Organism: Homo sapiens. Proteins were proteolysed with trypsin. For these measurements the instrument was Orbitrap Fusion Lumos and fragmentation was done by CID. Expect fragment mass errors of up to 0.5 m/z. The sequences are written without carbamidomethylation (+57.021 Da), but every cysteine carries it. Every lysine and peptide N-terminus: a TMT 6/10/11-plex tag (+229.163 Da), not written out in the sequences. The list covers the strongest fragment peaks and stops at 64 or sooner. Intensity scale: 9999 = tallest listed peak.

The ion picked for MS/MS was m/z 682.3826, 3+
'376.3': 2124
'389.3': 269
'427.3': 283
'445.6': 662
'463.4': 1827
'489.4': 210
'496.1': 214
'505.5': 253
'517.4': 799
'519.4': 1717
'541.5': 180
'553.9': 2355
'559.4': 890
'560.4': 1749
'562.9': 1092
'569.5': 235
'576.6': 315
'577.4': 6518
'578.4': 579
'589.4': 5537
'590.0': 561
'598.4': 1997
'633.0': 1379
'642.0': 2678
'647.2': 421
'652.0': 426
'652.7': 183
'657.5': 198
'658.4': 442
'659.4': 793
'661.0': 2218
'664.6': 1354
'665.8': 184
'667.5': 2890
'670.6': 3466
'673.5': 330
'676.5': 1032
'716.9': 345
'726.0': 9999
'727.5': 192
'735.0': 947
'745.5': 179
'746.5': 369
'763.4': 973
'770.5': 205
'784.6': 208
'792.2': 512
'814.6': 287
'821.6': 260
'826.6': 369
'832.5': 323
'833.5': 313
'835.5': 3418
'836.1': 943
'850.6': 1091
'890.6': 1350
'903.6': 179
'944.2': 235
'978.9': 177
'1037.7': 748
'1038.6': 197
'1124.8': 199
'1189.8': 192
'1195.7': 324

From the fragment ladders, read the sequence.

The uncharged mass of the precursor at m/z 682.3826 (3+) is 2044.126 Da.

From the C-terminus, the y series, with water plus one proton (19.018) as its origin:
y1 376.3: +357.3 = K(+229.16)
y2 463.4: +87.1 = S
y3 577.4: +114.0 = N
y4 676.5: +99.1 = V
y5 763.4: +86.9 = S
y6 850.6: +87.2 = S
Mass difference, last y ion to MH+: 1194.5 = an open gap

For the b series, read from the N-terminus and start from a proton (1.007):
b? 517.4: +516.4 = maybe M + R, or T + W, after taking off the terminal +229.16; order not shown
b? 890.6: +373.2 = an open gap
b? 1037.7: +147.1 = F
b? 1124.8: +87.1 = S
b? 1195.7: +70.9 = A

Combined: [516.4 Da][373.2 Da]FSASSVNSK. These steps give only the mass of each gap.

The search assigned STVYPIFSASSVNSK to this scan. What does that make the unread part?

516.4 = (tmt)-STV (calculated 516.311)
373.2 = YPI (calculated 373.200)
Its calculated mass is 2044.125 Da, and the precursor gives 2044.126.

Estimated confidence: almost certain
Fragment annotation: 376.3 is y1, 463.4 is y2, 489.4 is a3, 517.4 is b3, 519.4 is b7(2+), 553.9 is b8-H2O(2+), 559.4 is y3-H2O, 560.4 is y3-NH3, 562.9 is b8(2+), 569.5 is y9-H2O(2+), 577.4 is y3, 589.4 is b9-H2O(2+), 598.4 is b9(2+), 633.0 is b10-H2O(2+), 642.0 is b10(2+), 658.4 is y4-H2O, 676.5 is y4, 726.0 is b12-H2O(2+), 735.0 is b12(2+), 746.5 is y5-NH3, 763.4 is y5, 792.2 is b13(2+), 814.6 is y13(2+), 826.6 is b14-H2O(2+), 832.5 is y6-H2O, 835.5 is b14(2+), 850.6 is y6, 890.6 is b6, 1037.7 is b7, 1038.6 is b7 iso1, 1124.8 is b8, 1195.7 is b9